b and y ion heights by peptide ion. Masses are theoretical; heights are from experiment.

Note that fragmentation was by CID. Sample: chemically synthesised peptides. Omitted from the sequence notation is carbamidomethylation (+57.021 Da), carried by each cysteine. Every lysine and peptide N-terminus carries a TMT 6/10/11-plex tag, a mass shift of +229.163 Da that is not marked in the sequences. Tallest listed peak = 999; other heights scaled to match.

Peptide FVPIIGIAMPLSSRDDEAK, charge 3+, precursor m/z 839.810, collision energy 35
376.276:90 = y1 | 377.239:210 = b1 | 447.313:100 = y2 |
476.307:220 = b2 | 573.360:10 = b3 | 576.355:130 = y3 |
673.859:40 = y10++ | 686.444:80 = b4 | 691.382:60 = y4 |
739.380:50 = y11++ | 774.898:40 = y12++ | 799.528:60 = b5 |
806.409:50 = y5 | 831.440:10 = y13++ | 856.549:90 = b6 |
859.951:70 = y14++ | 914.024:80 = b15++ | 916.493:100 = y15++ |
962.510:20 = y6 | 969.633:30 = b7 | 971.537:230 = b16++ |
973.035:80 = y16++ | 1021.561:999 = y17++ | 1036.058:50 = b17++ |
1040.671:40 = b8 | 1071.577:190 = b18++ | 1136.574:20 = y8 |
1171.711:70 = b9 | 1346.711:80 = y10 | 1468.880:10 = b12 |
1477.752:20 = y11 | 1548.789:30 = y12 | 1718.894:10 = y14

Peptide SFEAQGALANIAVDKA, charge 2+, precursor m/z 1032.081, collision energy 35
447.313:367 = y2 | 562.340:88 = y3 | 572.350:29 = y9++ |
593.313:15 = b3 | 607.869:44 = y10++ | 636.380:103 = y11++ |
661.408:103 = y4 | 664.350:88 = b4 | 700.409:162 = y12++ |
732.445:147 = y5 | 735.927:59 = y13++ | 792.409:162 = b5 |
800.449:176 = y14++ | 845.529:250 = y6 | 849.430:323 = b6 |
873.983:162 = y15++ | 920.468:426 = b7 | 959.572:411 = y7 |
987.557:999 = b15++ | 1033.552:29 = b8 | 1104.589:264 = b9 |
1143.693:162 = y9 | 1214.731:88 = y10 | 1218.632:147 = b10 |
1271.752:206 = y11 | 1331.716:147 = b11 | 1402.753:103 = b12 |
1470.848:29 = y13 | 1501.821:59 = b13 | 1599.890:29 = y14 |
1616.848:250 = b14

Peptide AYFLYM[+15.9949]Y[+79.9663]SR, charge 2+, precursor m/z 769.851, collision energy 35
262.151:30 = y2 | 301.207:400 = b1 | 326.612:30 = y4++ |
408.143:20 = y5++ | 464.271:629 = b2 | 505.181:210 = y3 |
538.220:10 = y7++ | 611.339:719 = b3 | 619.751:60 = y8++ |
652.216:210 = y4 | 724.423:999 = b4 | 815.279:539 = y5 |
887.486:779 = b5 | 928.363:420 = y6 | 1034.522:220 = b6 |
1075.432:509 = y7 | 1238.495:509 = y8 | 1277.552:130 = b7 |
1364.583:160 = b8

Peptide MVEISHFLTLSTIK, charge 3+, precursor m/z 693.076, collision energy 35
376.276:692 = y1 | 463.752:563 = b6++ | 489.360:717 = y2 |
537.286:948 = b7++ | 589.322:77 = b3 | 590.407:589 = y3 |
593.828:538 = b8++ | 644.895:768 = y9++ | 677.440:999 = y4 |
700.894:307 = b10++ | 702.406:154 = b4 | 744.953:487 = y11++ |
789.438:154 = b5 | 790.524:384 = y5 | 794.934:102 = b12++ |
851.476:128 = b13++ | 891.571:461 = y6 | 926.497:102 = b6 |
1004.655:179 = y7 | 1151.724:51 = y8

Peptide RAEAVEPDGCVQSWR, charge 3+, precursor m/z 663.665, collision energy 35
193.639:10 = b1++ | 288.648:20 = y4++ | 293.679:100 = b3++ |
329.198:80 = b4++ | 361.198:40 = y2 | 378.732:180 = b5++ |
386.271:30 = b1 | 443.253:999 = b6++ | 446.708:10 = y7++ |
448.230:100 = y3 | 457.308:10 = b2 | 491.780:40 = b7++ |
549.293:829 = b8++ | 552.748:400 = y9++ | 576.289:170 = y4 |
577.804:110 = b9++ | 586.351:50 = b3 | 617.269:50 = y10++ |
657.388:330 = b4 | 675.357:100 = y5 | 702.322:20 = y12++ |
707.353:80 = b11++ | 756.457:130 = b5 | 766.844:10 = y13++ |
771.383:80 = b12++ | 814.899:110 = b13++ | 835.388:40 = y6 |
885.499:310 = b6 | 892.409:480 = y7 | 907.938:50 = b14++ |
1007.436:100 = y8 | 1097.579:10 = b8 | 1104.489:370 = y9 |
1233.532:20 = y10 | 1403.637:20 = y12

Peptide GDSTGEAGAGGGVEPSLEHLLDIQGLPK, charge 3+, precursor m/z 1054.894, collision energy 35
376.276:290 = y1 | 402.219:70 = b2 | 473.328:519 = y2 |
489.251:80 = b3 | 500.305:40 = y7++ | 586.413:200 = y3 |
590.298:30 = b4 | 613.390:10 = y9++ | 643.434:120 = y4 |
647.320:80 = b5 | 681.919:40 = y10++ | 746.440:30 = y11++ |
771.493:180 = y5 | 776.362:110 = b6 | 802.982:40 = y12++ |
846.498:50 = y13++ | 847.399:150 = b7 | 884.577:200 = y6 |
895.025:150 = y14++ | 904.421:70 = b8 | 959.546:80 = y15++ |
969.456:380 = b19++ | 975.458:140 = b9 | 999.604:170 = y7 |
1009.080:370 = y16++ | 1025.998:490 = b20++ | 1032.479:999 = b10 |
1037.591:240 = y17++ | 1066.102:50 = y18++ | 1082.540:150 = b21++ |
1089.501:80 = b11 | 1094.612:30 = y19++ | 1112.688:210 = y8 |
1130.131:50 = y20++ | 1140.053:240 = b22++ | 1146.522:140 = b12 |
1158.642:90 = y21++ | 1194.160:80 = y22++ | 1196.595:170 = b23++ |
1225.772:70 = y9 | 1245.591:150 = b13 | 1258.682:70 = y23++ |
1260.624:200 = b24++ | 1287.192:60 = y24++ | 1289.135:170 = b25++ |
1337.716:40 = y25++ | 1345.677:490 = b26++ | 1362.831:50 = y10 |
1374.633:180 = b14 | 1381.232:150 = y26++ | 1394.204:140 = b27++ |
1438.746:40 = y27++ | 1671.802:30 = b17 | 1691.989:40 = y13 |
1789.042:20 = y14 | 1800.845:30 = b18

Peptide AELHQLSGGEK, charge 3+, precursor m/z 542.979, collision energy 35
301.207:10 = b1 | 340.700:130 = b4++ | 353.700:10 = y5++ |
376.276:130 = y1 | 404.729:999 = b5++ | 410.242:10 = y6++ |
430.250:210 = b2 | 461.271:559 = b6++ | 474.272:70 = y7++ |
504.787:230 = b7++ | 505.318:210 = y2 | 533.298:160 = b8++ |
561.809:50 = b9++ | 562.340:160 = y3 | 599.343:120 = y9++ |
619.361:310 = y4 | 626.330:80 = b10++ | 680.393:250 = b4 |
706.393:500 = y5 | 808.451:20 = b5 | 819.477:200 = y6 |
947.536:20 = y7

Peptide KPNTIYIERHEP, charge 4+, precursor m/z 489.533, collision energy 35
269.640:20 = y4++ | 294.218:40 = b1++ | 342.744:40 = b2++ |
390.704:20 = y6++ | 399.766:40 = b3++ | 450.289:300 = b4++ |
456.902:30 = y11+++ | 472.235:160 = y7++ | 506.831:160 = b5++ |
525.320:70 = b9+++ | 571.007:460 = b10+++ | 587.428:10 = b1 |
588.363:120 = b6++ | 614.021:999 = b11+++ | 644.905:30 = b7++ |
667.316:30 = y5 | 684.849:30 = y11++ | 709.426:60 = b8++ |
780.400:40 = y6 | 787.477:30 = b9++ | 943.463:40 = y7

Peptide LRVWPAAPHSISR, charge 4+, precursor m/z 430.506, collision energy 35
175.119:30 = y1 | 250.181:60 = b2++ | 262.151:40 = y2 |
299.716:20 = b3++ | 300.167:30 = y5++ | 343.254:10 = b1 |
348.693:80 = y6++ | 374.533:10 = y10+++ | 375.235:120 = y3 |
384.212:30 = y7++ | 392.755:60 = b4++ | 407.556:60 = y11+++ |
419.730:420 = y8++ | 441.282:20 = b5++ | 448.929:140 = b10+++ |
459.590:80 = y12+++ | 462.267:619 = y4 | 468.257:50 = y9++ |
476.800:260 = b6++ | 486.624:20 = b11+++ | 499.355:110 = b2 |
512.319:999 = b7++ | 515.635:100 = b12+++ | 561.296:290 = y10++ |
599.326:80 = y5 | 629.375:30 = b9++ | 696.379:20 = y6 |
767.416:10 = y7

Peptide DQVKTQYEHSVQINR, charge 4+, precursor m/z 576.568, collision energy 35
175.119:30 = y1 | 289.162:20 = y2 | 345.197:100 = b1 |
402.246:90 = y3 | 427.236:220 = y7++ | 458.897:10 = y11+++ |
465.295:270 = b4++ | 473.256:80 = b2 | 491.757:10 = y8++ |
515.818:120 = b5++ | 530.305:999 = y4 | 558.967:579 = b10+++ |
579.848:130 = b6++ | 591.989:70 = b11+++ | 629.373:400 = y5 |
634.676:210 = b12+++ | 637.318:10 = y10++ | 653.692:110 = y14+++ |
661.379:260 = b7++ | 672.370:50 = b13+++ | 687.842:10 = y11++ |
710.385:170 = b14+++ | 716.405:809 = y6 | 725.901:859 = b8++ |
794.430:110 = b9++ | 837.946:20 = b10++ | 853.464:120 = y7 |
887.480:20 = b11++ | 982.506:20 = y8

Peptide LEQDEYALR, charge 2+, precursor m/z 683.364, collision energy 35
288.203:10 = y2 | 343.254:120 = b1 | 359.240:20 = y3 |
472.297:220 = b2 | 522.303:410 = y4 | 600.355:70 = b3 |
651.346:959 = y5 | 715.382:999 = b4 | 766.373:60 = y6 |
844.425:470 = b5 | 894.432:180 = y7 | 1007.488:150 = b6 |
1023.474:200 = y8 | 1078.525:290 = b7 | 1191.609:200 = b8

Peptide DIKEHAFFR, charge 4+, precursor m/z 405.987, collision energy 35
175.119:30 = y1 | 270.650:50 = y4++ | 322.187:190 = y2 |
339.180:130 = y5++ | 345.197:160 = b1 | 361.218:969 = b5+++ |
384.897:340 = b6+++ | 388.556:20 = y7+++ | 408.273:30 = b3++ |
426.250:320 = y8+++ | 469.256:500 = y3 | 472.794:999 = b4++ |
482.943:40 = b8+++ | 540.293:519 = y4 | 541.324:480 = b5++ |
576.843:30 = b6++ | 677.352:20 = y5

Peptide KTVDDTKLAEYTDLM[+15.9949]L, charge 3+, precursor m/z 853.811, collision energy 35
279.137:45 = y2 | 451.789:136 = b4++ | 509.303:318 = b5++ |
559.827:23 = b6++ | 587.428:45 = b1 | 738.455:114 = b7++ |
771.359:45 = y6 | 787.544:91 = b3 | 794.997:363 = b8++ |
830.516:318 = b9++ | 895.037:477 = b10++ | 902.571:45 = b4 |
976.569:409 = b11++ | 1017.598:114 = b5 | 1027.093:295 = b12++ |
1084.523:908 = y9 | 1118.646:23 = b6 | 1141.148:999 = b14++ |
1214.666:68 = b15++ | 1542.829:23 = y11 | 1657.856:23 = y12